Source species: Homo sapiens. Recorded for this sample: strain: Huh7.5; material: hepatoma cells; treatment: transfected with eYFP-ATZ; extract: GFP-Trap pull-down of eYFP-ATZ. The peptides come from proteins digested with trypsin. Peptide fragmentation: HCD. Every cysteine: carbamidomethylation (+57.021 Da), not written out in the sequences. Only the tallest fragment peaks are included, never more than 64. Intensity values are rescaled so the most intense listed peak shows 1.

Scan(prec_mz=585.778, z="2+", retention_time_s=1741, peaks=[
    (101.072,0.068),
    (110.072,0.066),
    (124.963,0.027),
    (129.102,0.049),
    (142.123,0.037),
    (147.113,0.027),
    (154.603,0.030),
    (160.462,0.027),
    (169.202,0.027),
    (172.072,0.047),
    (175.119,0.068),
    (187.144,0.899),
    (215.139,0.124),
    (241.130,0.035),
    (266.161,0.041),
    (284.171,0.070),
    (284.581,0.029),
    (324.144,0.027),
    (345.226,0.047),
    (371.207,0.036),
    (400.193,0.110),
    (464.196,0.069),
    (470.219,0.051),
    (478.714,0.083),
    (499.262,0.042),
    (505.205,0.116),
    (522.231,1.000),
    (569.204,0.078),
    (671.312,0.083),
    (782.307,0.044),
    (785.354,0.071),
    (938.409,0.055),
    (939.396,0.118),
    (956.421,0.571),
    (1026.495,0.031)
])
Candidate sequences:
* TIGNNGDQSHK | near certain, 99%
Mods: none | Elemental formula: C46H75N17O19 | Calculated monoisotopic mass: 1169.5425 Da | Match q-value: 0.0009 | Protein: Dehydrogenase/reductase SDR family member 7 (DHRS7, Q9Y394) | Location: 253-263 | Organism: Homo sapiens | Precursor neutral mass: 1169.541 Da | Residues the ladder does not order: T1-I2, G3-N4, G6-D7
Matched peaks:
m/z 147.113: y1 +K
m/z 284.171: y2 +H
m/z 371.207: y3 +S
m/z 499.262: y4 +Q
m/z 671.312: y6 +GD
m/z 785.354: y7 +N
m/z 956.421: y9 +GN
m/z 478.714: y9 2+
m/z 215.139: b2 +TI
m/z 129.102: y1-H2O
m/z 266.161: y2-H2O
m/z 938.409: y9-H2O
m/z 939.396: y9-NH3
m/z 187.144: a2
m/z 172.072: internal GN
m/z 101.072: imm Q
m/z 110.072: imm H